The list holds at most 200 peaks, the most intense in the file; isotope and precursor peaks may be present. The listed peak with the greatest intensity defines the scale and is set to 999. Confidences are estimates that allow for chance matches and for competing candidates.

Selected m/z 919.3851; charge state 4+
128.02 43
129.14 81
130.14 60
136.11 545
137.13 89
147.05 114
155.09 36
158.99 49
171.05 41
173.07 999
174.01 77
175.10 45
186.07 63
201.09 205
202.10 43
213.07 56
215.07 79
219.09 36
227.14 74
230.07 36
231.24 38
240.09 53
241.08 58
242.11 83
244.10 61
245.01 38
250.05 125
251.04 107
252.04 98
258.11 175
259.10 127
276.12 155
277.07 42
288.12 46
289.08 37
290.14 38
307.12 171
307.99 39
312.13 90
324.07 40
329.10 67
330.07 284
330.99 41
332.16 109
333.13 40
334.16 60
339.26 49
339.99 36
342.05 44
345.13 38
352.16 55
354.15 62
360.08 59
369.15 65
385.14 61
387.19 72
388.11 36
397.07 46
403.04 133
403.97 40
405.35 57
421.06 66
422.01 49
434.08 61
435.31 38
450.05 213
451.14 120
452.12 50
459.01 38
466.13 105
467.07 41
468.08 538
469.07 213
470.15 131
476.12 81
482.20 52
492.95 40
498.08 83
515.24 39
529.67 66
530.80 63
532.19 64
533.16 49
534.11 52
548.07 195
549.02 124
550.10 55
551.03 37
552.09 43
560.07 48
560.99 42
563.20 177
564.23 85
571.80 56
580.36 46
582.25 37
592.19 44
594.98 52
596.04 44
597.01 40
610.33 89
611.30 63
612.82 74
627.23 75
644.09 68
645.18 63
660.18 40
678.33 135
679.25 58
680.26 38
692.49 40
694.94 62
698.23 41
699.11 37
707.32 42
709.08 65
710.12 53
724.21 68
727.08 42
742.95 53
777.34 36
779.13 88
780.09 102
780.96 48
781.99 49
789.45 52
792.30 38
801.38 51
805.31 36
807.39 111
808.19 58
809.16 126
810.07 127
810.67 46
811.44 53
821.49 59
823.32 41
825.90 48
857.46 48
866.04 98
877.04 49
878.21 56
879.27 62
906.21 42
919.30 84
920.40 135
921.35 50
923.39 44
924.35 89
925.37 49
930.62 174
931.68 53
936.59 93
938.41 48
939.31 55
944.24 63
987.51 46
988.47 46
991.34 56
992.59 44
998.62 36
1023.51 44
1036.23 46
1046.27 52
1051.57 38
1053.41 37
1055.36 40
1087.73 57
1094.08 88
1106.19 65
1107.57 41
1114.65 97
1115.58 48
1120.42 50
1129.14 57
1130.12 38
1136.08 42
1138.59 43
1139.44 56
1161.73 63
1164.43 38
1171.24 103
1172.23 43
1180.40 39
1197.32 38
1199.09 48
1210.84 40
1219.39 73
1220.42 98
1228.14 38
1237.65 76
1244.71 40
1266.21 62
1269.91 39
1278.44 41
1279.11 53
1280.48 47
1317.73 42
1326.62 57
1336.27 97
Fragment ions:
- 147.05: y1+ +K
- 276.12: y2+ +E
- 476.12: y4+ +AE
- 563.20: y5+ +S
- 678.33: y6+ +D
- 807.39: y7+ +E
- 866.04: y15++
- 930.62: y16++ +E
- 201.09: b2+ +SL
- 330.07: b3+ +E
- 1023.51: b9+
- 1138.59: b10+ +D
- 129.14: y1-H2O+
- 258.11: y2-H2O+
- 312.13: b3-H2O+
- 173.07: a2+
- 924.35: b8+ or b16-H3PO4++
- 564.23: y5+ iso1
- 679.25: y6+ iso1
- 808.19: y7+ iso1
Proposed peptides:
1) SLEETLHNVDLS(+79.97)S(+79.97)DDELPRDEEALEDSAEEK (0.75)
2) SLEET(+79.97)LHNVDLSS(+79.97)DDELPRDEEALEDSAEEK (0.15)
3) SLEET(+79.97)LHNVDLS(+79.97)SDDELPRDEEALEDSAEEK (0.10)
The doubt is over which residue is modified.
Taxon: Mus musculus

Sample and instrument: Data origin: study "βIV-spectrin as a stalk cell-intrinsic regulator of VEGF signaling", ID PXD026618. Derived from Mus musculus. Data were collected on Orbitrap Fusion Lumos. Low-resolution MS/MS; allow 0.5 m/z on fragment masses.